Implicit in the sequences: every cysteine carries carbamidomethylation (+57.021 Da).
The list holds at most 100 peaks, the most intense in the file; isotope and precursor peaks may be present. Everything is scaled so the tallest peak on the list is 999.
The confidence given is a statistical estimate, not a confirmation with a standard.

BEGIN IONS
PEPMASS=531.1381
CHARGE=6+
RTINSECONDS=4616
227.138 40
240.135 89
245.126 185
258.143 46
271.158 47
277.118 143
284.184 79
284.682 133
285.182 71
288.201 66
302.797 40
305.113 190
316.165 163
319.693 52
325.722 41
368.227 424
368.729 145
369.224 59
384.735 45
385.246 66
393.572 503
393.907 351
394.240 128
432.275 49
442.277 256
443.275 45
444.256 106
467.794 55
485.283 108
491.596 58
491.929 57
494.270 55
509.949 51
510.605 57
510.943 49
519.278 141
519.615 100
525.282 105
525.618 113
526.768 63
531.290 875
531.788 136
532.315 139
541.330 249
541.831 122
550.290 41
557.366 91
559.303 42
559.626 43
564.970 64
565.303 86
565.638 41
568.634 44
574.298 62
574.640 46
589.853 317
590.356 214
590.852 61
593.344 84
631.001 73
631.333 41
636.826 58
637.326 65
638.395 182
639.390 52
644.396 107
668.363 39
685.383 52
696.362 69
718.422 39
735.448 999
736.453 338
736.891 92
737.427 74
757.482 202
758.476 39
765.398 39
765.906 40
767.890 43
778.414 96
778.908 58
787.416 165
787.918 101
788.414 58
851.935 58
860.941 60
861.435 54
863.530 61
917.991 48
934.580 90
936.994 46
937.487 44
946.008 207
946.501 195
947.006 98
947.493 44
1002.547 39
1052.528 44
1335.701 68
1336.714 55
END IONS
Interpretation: GSLVHVKDTDIAVHTFLGIPFAKPPVGPLR
Probability: 99%
Matched intensity: 63%; Bonds covered: 17 of 29; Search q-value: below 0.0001; Protein match: Pyrethroid hydrolase Ces2e (Ces2e, Q8BK48); Residues: 43-72; Protein's organism: Mus musculus; Measured neutral mass: 3180.785 Da
Fragment annotation: y2 = 288.201, y4 = 442.277, y6 = 638.395, y7 = 735.448, y7++ = 368.227, y8 = 863.530, y8++ = 432.275, y9 = 934.580, y9++ = 467.794, y10++ = 541.330, y11++ = 589.853, y11+++ = 393.572, b3 = 258.143, b5 = 494.270, b6 = 593.344, b10 = 1052.528, b10++ = 526.768, b13 = 1335.701, b13++ = 668.363, b14++ = 736.891, b14+++ = 491.596, b15++ = 787.416, b15+++ = 525.282, b16++ = 860.941, b16+++ = 574.298, b18++ = 946.008, b18+++ = 631.001, b19++ = 1002.547, y7-NH3 = 718.422, b3-H2O = 240.135, b15-H2O++ = 778.414, b16-H2O++ = 851.935, b18-H2O++ = 936.994, internal PF = 245.126, internal PFA = 316.165, internal AKPP = 394.240, internal PFAK = 444.256, y7++ iso1 = 368.729, y11+++ iso1 = 393.907, b14+++ iso1 = 491.929, b15+++ iso1 = 525.618, y10++ iso1 = 541.831, y11++ iso1 = 590.356, b18+++ iso1 = 631.333, y7 iso1 = 736.453, b15++ iso1 = 787.918, b15++ iso2 = 788.414, b18++ iso1 = 946.501, b18++ iso2 = 947.006, b13 iso1 = 1336.714

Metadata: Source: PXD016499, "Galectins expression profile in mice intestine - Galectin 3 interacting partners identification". The biological source of the sample is Mus musculus. Sample conditions: strain: C57BL/6; material: jejunum enterocytes. Digestion enzyme: trypsin. Fragmentation was carried out by HCD.